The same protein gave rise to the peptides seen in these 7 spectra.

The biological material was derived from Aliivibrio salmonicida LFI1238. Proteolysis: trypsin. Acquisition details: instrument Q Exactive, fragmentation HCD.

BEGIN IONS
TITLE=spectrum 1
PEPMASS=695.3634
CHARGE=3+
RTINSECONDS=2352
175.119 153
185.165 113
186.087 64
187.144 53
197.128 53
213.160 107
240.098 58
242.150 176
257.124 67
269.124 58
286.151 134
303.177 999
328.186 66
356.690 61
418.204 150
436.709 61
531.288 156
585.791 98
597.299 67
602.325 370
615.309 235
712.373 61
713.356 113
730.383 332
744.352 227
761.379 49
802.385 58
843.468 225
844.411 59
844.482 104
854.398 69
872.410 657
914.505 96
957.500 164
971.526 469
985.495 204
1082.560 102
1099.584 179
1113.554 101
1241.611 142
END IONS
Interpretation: ERLTDEQIQGALQALDQR
Estimated probability: 0.99
Explained peaks:
| m/z | ion |
|---|---|
| 303.177 | y(2) |
| 872.410 | b(7) |
| 971.526 | y(9) |
| 602.325 | y(5) |
| 730.383 | y(6) |
| 615.309 | b(5) |
| 744.352 | b(6) |
| 843.468 | y(7) |
| 985.495 | b(8) |
| 1099.584 | y(10) |
| 242.150 | int. QI |
| 957.500 | a(8) |
| 531.288 | y(4) |
| 175.119 | y(1) |
| 418.204 | y(3) |
| 1241.611 | b(11) |
| 286.151 | b(2) |
| 713.356 | y(6)-NH3 |
| 1082.560 | y(10)-NH3 |
| 1113.554 | b(9) |
| 585.791 | b(10)^2 |
| 914.505 | y(8) |
| 854.398 | b(7)-H2O |
| 597.299 | b(5)-H2O |
| 257.124 | int. QGA |
| 186.087 | int. QG |
| 436.709 | b(7)^2 |
| 356.690 | y(6)-H2O^2 |
| 712.373 | y(6)-H2O |
| 844.411 | a(7) |
| 269.124 | b(2)-NH3 |

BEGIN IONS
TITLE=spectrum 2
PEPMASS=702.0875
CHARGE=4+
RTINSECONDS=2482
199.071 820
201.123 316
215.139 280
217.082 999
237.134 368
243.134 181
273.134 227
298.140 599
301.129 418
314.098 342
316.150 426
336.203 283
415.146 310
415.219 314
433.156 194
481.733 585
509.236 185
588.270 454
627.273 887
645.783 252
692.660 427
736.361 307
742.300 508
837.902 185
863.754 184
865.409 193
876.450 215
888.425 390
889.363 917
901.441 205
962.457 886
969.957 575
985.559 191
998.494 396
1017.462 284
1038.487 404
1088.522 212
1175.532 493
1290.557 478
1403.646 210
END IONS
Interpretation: DTDTVVVHYTGTLIDGTKFDSSYDR
Estimated probability: 0.99
Explained peaks:
| m/z | ion |
|---|---|
| 217.082 | b(2) |
| 889.363 | y(7) |
| 627.273 | y(5) |
| 199.071 | b(2)-H2O |
| 298.140 | int. DTV-H2O |
| 969.957 | y(17)^2 |
| 742.300 | y(6) |
| 1175.532 | y(10) |
| 1290.557 | y(11) |
| 588.270 | y(10)^2 |
| 692.660 | y(18)^3 |
| 316.150 | int. DTV |
| 301.129 | int. HY |
| 1038.487 | y(18)^2 |
| 888.425 | y(16)^2 |
| 237.134 | int. VH |
| 314.098 | b(3)-H2O |
| 201.123 | int. TV |
| 415.219 | int. DTVV |
| 415.146 | b(4)-H2O |
| 1017.462 | y(8) |
| 336.203 | int. VVH |
| 215.139 | int. TL |
| 645.783 | y(11)^2 |
| 273.134 | int. HY-CO |
| 1403.646 | y(12) |
| 433.156 | b(4) |
| 509.236 | y(8)^2 |
| 837.902 | y(15)^2 |
| 863.754 | y(23)^3 |

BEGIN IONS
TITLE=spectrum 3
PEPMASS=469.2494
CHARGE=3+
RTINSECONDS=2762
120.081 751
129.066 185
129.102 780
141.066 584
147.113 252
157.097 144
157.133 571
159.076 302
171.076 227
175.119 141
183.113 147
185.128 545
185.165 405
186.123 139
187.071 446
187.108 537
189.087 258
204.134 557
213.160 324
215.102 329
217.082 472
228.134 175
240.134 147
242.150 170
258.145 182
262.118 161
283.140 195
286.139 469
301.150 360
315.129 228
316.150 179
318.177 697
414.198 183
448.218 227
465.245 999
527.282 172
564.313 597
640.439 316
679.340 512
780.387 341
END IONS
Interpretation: ADVLAGVTDVFNGK
Estimated probability: 0.99
Explained peaks:
| m/z | ion |
|---|---|
| 465.245 | y(4) |
| 129.102 | y(1)-H2O |
| 120.081 | imm(F) |
| 318.177 | y(3) |
| 564.313 | y(5) |
| 157.133 | int. LA-CO |
| 204.134 | y(2) |
| 185.128 | int. LA |
| 187.108 | y(2)-NH3 |
| 679.340 | y(6) |
| 217.082 | int. TD |
| 286.139 | b(3) |
| 187.071 | b(2) |
| 185.165 | int. VL-CO |
| 301.150 | y(3)-NH3 |
| 780.387 | y(7) |
| 215.102 | int. DV |
| 213.160 | int. VL |
| 159.076 | a(2) |
| 189.087 | int. TD-CO |
| 147.113 | y(1) |
| 448.218 | y(4)-NH3 |
| 129.066 | int. AG |
| 258.145 | a(3) |
| 316.150 | int. VTD |
| 228.134 | int. AGV |
| 527.282 | b(6) |
| 242.150 | int. LAG |
| 262.118 | int. FN |
| 157.097 | int. GV |
| 186.123 | y(2)-H2O |

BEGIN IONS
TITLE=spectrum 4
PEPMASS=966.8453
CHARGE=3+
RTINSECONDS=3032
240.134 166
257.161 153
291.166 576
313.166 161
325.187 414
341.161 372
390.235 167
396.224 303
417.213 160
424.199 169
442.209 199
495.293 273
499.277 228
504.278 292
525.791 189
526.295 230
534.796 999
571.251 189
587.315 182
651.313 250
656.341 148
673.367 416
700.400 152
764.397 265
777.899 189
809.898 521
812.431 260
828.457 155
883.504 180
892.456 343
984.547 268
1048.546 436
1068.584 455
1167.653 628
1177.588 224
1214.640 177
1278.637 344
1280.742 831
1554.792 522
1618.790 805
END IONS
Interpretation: KQPATFPLNAVIPGWTEGVQLM[+15.9949]NVGSK
Estimated probability: 0.99
Explained peaks:
| m/z | ion |
|---|---|
| 534.796 | b(10)^2 |
| 1280.742 | b(12) |
| 1618.790 | y(15) |
| 1167.653 | b(11) |
| 291.166 | y(3) |
| 1554.792 | y(15)-CH4SO |
| 809.898 | y(15)^2 |
| 1068.584 | b(10) |
| 1048.546 | y(10) |
| 673.367 | b(6) |
| 325.187 | int. PLN |
| 341.161 | int. PGW |
| 1278.637 | y(12) |
| 892.456 | y(8) |
| 396.224 | int. PLNA |
| 504.278 | y(5) |
| 495.293 | int. PLNAV |
| 984.547 | y(10)-CH4SO |
| 764.397 | y(7) |
| 651.313 | y(6) |
| 526.295 | b(5) |
| 499.277 | b(9)^2 |
| 1177.588 | y(11) |
| 442.209 | int. PGWT |
| 571.251 | int. PGWTE |
| 777.899 | y(15)-CH4SO^2 |
| 525.791 | b(10)-H2O^2 |
| 587.315 | y(6)-CH4SO |
| 883.504 | b(8) |
| 1214.640 | y(12)-CH4SO |
| 390.235 | y(4) |
| 240.134 | b(2)-NH3 |
| 417.213 | int. PATF |
| 828.457 | y(8)-CH4SO |
| 257.161 | b(2) |
| 700.400 | y(7)-CH4SO |
| 656.341 | b(6)-NH3 |

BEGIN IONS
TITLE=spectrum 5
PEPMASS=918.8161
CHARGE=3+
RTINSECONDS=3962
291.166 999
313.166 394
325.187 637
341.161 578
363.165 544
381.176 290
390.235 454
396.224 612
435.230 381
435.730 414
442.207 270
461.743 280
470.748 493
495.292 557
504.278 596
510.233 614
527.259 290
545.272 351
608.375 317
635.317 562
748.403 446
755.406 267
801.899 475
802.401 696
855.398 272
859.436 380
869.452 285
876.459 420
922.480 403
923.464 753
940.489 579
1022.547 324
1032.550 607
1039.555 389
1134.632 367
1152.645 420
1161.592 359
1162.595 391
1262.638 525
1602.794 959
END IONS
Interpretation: QPATFPLNAVIPGWTEGVQLMNVGSK
Estimated probability: 0.99
Explained peaks:
| m/z | ion |
|---|---|
| 291.166 | y(3) |
| 1602.794 | y(15) |
| 923.464 | b(9)-NH3 |
| 802.401 | y(15)^2 iso1 |
| 325.187 | int. PLN |
| 396.224 | int. PLNA |
| 1032.550 | y(10) |
| 504.278 | y(5) |
| 940.489 | b(9) |
| 341.161 | int. PGW |
| 635.317 | y(6) |
| 495.292 | int. PLNAV |
| 1262.638 | y(12) |
| 801.899 | y(15)^2 |
| 390.235 | y(4) |
| 748.403 | y(7) |
| 876.459 | y(8) |
| 1152.645 | b(11) |
| 922.480 | b(9)-H2O |
| 1162.595 | y(11) iso1 |
| 1039.555 | b(10) |
| 859.436 | y(8)-NH3 |
| 1134.632 | b(11)-H2O |
| 1161.592 | y(11) |
| 545.272 | b(5) |
| 608.375 | int. PLNAVI |
| 381.176 | b(4)-NH3 |
| 527.259 | b(5)-H2O |
| 869.452 | b(8) |
| 442.207 | int. PGWT |
| 755.406 | b(7) |

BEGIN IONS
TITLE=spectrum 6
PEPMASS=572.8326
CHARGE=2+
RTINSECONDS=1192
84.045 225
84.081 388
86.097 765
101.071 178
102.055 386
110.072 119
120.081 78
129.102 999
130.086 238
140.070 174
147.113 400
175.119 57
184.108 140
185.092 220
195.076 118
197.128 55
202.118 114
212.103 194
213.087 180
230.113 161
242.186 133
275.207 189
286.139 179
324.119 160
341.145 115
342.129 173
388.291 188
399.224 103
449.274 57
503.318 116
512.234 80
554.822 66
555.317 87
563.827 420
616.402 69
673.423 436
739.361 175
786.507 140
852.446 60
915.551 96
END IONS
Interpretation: QTELGLDLKK
Estimated probability: 0.99
Explained peaks:
| m/z | ion |
|---|---|
| 129.102 | y(1)-H2O |
| 86.097 | imm(L/I) |
| 673.423 | y(6) |
| 563.827 | parent-H2O^2 |
| 147.113 | y(1) |
| 84.081 | imm(K-NH3) |
| 102.055 | imm(E) |
| 130.086 | y(1)-NH3 |
| 84.045 | imm(E-H2O) |
| 212.103 | b(2)-H2O |
| 275.207 | y(2) |
| 388.291 | y(3) |
| 213.087 | b(2)-NH3 |
| 286.139 | int. GLD |
| 101.071 | a(1) |
| 739.361 | b(7)-H2O |
| 342.129 | b(3)-NH3 |
| 230.113 | b(2) |
| 786.507 | y(7) |
| 242.186 | int. LK |
| 503.318 | y(4) |
| 341.145 | b(3)-H2O |
| 202.118 | a(2) |
| 399.224 | int. LGLD |
| 915.551 | y(8) |
| 512.234 | b(5)-NH3 |
| 616.402 | y(5) |
| 852.446 | b(8)-H2O |
| 449.274 | y(8)-H2O^2 |

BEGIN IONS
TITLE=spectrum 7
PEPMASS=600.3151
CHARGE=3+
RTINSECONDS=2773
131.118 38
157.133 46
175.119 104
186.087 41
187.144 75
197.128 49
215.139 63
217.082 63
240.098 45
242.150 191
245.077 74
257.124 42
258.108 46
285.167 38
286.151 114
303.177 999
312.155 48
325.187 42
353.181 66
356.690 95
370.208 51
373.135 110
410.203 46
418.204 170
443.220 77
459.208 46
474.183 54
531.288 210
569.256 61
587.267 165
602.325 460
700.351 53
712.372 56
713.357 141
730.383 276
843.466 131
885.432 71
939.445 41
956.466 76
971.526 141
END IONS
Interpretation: LTDEQIQGALQALDQR
Estimated probability: 0.99
Explained peaks:
| m/z | ion |
|---|---|
| 303.177 | y(2) |
| 602.325 | y(5) |
| 730.383 | y(6) |
| 531.288 | y(4) |
| 242.150 | int. QI |
| 418.204 | y(3) |
| 587.267 | b(5) |
| 713.357 | y(6)-NH3 |
| 971.526 | y(9) |
| 843.466 | y(7) |
| 286.151 | y(2)-NH3 |
| 373.135 | int. DEQ |
| 175.119 | y(1) |
| 356.690 | y(6)-H2O^2 |
| 956.466 | b(9) |
| 187.144 | a(2) |
| 245.077 | int. DE |
| 885.432 | b(8) |
| 217.082 | int. TD |
| 215.139 | b(2) |
| 569.256 | b(5)-H2O |
| 712.372 | y(6)-H2O |
| 474.183 | int. TDEQ |
| 700.351 | b(6) |
| 370.208 | int. QIQ |
| 197.128 | b(2)-H2O |
| 312.155 | b(3)-H2O |
| 459.208 | b(4) |
| 258.108 | int. EQ |
| 240.098 | int. EQ-H2O |
| 257.124 | int. QGA |
| 186.087 | int. QG |
| 939.445 | b(9)-NH3 |
| 285.167 | y(2)-H2O |

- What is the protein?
  Peptidyl-prolyl cis-trans isomerase (fkpA, B6EPR0).

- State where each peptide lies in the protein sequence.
  QTELGLDLKK (75-84), ADVLAGVTDVFNGK (85-98), ERLTDEQIQGALQALDQR (99-116), LTDEQIQGALQALDQR (101-116), DTDTVVVHYTGTLIDGTKFDSSYDR (171-195), KQPATFPLNAVIPGWTEGVQLMNVGSK (196-222), QPATFPLNAVIPGWTEGVQLMNVGSK (197-222).

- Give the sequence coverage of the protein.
  Residues covered: 94; residues in the protein: 264; coverage: 36%.